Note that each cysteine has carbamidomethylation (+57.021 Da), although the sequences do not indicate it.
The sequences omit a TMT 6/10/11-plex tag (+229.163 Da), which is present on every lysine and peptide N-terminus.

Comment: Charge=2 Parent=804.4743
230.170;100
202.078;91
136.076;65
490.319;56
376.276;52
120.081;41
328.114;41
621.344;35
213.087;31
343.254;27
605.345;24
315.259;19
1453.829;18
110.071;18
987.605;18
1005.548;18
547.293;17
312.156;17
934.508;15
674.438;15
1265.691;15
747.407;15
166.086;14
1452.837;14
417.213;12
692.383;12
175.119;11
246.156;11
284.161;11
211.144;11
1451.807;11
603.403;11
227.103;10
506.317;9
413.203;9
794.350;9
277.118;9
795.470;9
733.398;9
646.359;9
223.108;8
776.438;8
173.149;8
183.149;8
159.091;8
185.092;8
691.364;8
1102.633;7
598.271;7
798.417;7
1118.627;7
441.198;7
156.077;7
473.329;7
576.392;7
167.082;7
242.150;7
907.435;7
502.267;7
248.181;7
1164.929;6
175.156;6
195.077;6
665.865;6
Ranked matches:
1. IYDALEAINK | 99%
Molecular formula: C68[13C]8H124N14[15N]2O21 | Calculated monoisotopic mass: 1606.9336 Da | Matched intensity: 44% | Backbone bonds with an ion: 8 of 9 | Measured neutral mass: 1606.934 Da | Residues the ladder does not order: L5-E6
Peak labels: 136.08 is Imm-Y; 230.17 is intact tag; 315.26 is a1; 343.25 is b1; 376.28 is y1; 490.32 is y2; 506.32 is b2; 603.40 is y3; 621.34 is b3; 674.44 is y4; 692.38 is b4; 795.47 is precursor-H2O++; 934.51 is b6; 987.61 is y7; 1005.55 is b7; 1102.63 is y8; 1118.63 is b8; 1265.69 is y9

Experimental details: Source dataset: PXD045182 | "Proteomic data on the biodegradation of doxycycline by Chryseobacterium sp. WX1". The sample originates from Chryseobacterium sp. P567. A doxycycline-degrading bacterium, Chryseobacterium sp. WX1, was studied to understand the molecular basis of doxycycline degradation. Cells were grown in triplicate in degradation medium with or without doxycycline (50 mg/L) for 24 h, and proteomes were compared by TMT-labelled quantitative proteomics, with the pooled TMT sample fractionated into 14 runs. Conditions of this sample: strain: WX1; material: cells; time: 24 h; medium: doxycycline degradation medium. The proteins were cleaved with trypsin. Measured on Orbitrap Exploris 480 (HCD).